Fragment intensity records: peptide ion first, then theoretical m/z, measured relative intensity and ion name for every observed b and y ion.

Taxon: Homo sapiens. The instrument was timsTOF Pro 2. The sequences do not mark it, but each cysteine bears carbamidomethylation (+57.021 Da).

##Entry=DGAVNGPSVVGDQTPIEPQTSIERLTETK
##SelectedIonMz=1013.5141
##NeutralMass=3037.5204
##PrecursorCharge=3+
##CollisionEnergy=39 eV
Peak | Product m/z | abundance | Annotation
1 | 244.093 | 95 | b3+
2 | 457.204 | 69 | b5+
3 | 514.226 | 69 | b6+
4 | 698.310 | 71 | b8+
5 | 701.880 | 46 | y12++
6 | 797.379 | 58 | b9+
7 | 989.563 | 45 | y8+
8 | 1072.047 | 40 | y19++
9 | 1121.582 | 78 | y20++
10 | 1196.554 | 51 | b13+
11 | 1263.158 | 100 | y23++
12 | 1291.669 | 82 | y24++
13 | 1348.691 | 78 | y25++
14 | 1398.225 | 77 | y26++
15 | 1636.781 | 21 | b17+
$$$$

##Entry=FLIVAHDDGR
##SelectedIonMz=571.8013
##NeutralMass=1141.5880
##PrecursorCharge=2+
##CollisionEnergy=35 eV
Peak | Product m/z | abundance | Annotation
1 | 232.140 | 33 | y2+
2 | 261.160 | 38 | b2+
3 | 347.167 | 37 | y3+
4 | 374.244 | 28 | b3+
5 | 462.194 | 35 | y4+
6 | 473.312 | 17 | b4+
7 | 544.349 | 15 | b5+
8 | 599.253 | 85 | y5+
9 | 670.290 | 97 | y6+
10 | 681.408 | 15 | b6+
11 | 769.359 | 100 | y7+
12 | 882.443 | 89 | y8+
13 | 911.462 | 18 | b8+
14 | 995.527 | 16 | y9+
$$$$

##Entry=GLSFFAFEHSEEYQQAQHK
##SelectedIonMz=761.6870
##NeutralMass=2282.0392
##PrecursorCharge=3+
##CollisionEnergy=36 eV
Peak | Product m/z | abundance | Annotation
1 | 258.145 | 35 | b3+
2 | 284.172 | 100 | y2+
3 | 483.267 | 75 | y4+
4 | 552.282 | 50 | b5+
5 | 611.326 | 20 | y5+
6 | 830.871 | 67 | y13++
7 | 866.390 | 91 | y14++
8 | 900.897 | 66 | b15++
9 | 902.448 | 72 | y7+
10 | 939.924 | 95 | y15++
11 | 1013.458 | 52 | y16++
12 | 1031.490 | 80 | y8+
13 | 1056.974 | 65 | y17++
14 | 1160.533 | 54 | y9+
$$$$